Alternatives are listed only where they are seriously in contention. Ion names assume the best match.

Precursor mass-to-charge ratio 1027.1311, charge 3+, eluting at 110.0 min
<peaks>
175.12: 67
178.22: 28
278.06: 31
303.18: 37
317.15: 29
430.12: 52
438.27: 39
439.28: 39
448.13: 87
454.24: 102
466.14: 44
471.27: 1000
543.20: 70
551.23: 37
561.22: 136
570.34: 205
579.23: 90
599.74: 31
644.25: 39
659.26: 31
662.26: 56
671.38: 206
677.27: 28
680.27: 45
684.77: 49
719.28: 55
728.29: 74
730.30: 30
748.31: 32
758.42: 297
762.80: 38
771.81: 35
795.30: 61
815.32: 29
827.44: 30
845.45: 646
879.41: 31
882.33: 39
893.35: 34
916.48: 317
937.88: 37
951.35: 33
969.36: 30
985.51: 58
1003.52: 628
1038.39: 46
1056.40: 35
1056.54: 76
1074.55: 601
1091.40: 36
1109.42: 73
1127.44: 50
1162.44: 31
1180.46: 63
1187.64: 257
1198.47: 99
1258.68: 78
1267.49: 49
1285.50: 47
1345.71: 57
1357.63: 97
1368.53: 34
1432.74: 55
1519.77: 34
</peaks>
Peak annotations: 175.12 [y1+ +R]; 303.18 [y3+ +GA]; 471.27 [y5+ +PA]; 570.34 [y6+ +V]; 671.38 [y7+ +T]; 758.42 [y8+ +S]; 845.45 [y9+ +S]; 916.48 [y10+ +A]; 1003.52 [y11+ +S]; 1074.55 [y12+ +A]; 1187.64 [y13+ +I]; 1258.68 [y14+ +A]; 1345.71 [y15+ +S]; 1432.74 [y16+ +S]; 1519.77 [y17+ +S]; 278.06 [b3+ +AGC(mmts)]; 466.14 [b5+ +ST]; 579.23 [b6+ +I]; 680.27 [b7+ +T]; 795.30 [b8+ +D]; 882.33 [b9+ +S]; 969.36 [b10+ +S]; 1056.40 [b11+ +S]; 1127.44 [b12+ +A]; 1198.47 [b13+ +A]; 1285.50 [b14+ +S]; 454.24 [y5-NH3+]; 827.44 [y9-H2O+]; 985.51 [y11-H2O+]; 1056.54 [y12-H2O+]; 448.13 [b5-H2O+]; 561.22 [b6-H2O+]; 662.26 [b7-H2O+]; 951.35 [b10-H2O+]; 1038.39 [b11-H2O+]; 1109.42 [b12-H2O+]; 1180.46 [b13-H2O+]; 1267.49 [b14-H2O+]; 1368.53 [b15-H2O+]; 551.23 [a6+]; 317.15 [internal-SSAA]
First choice: AGC(mmts)STITDSSSAASTSSSSSAIASASSTVPAGAR (confident, 99%)
Backbone bonds with an ion: 26 of 33
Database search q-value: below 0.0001
Protein: E3 ubiquitin-protein ligase TRIP12 (Trip12, G5E870)
Protein positions: 188-221
Order taken from the database: A1-C3, S4-T5, T15-S17, P30-A31, G32-A33

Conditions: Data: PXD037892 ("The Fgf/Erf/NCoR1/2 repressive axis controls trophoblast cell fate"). Species of origin: Mus musculus. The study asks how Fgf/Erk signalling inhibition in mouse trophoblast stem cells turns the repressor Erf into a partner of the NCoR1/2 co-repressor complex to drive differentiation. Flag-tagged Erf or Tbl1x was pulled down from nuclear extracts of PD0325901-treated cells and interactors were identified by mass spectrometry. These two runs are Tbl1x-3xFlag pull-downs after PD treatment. Experimental condition: strain: TSGFP trophoblast stem cell line; material: trophoblast stem cells; genotype: Tbl1x-3xFlag overexpression; treatment: PD0325901; dose: 3 µM; extract: anti-FLAG co-immunoprecipitation of nuclear extract, on-bead digest; method: Orbitrap Fusion Lumos. The digesting enzyme was trypsin. MS2 fragmentation method: HCD.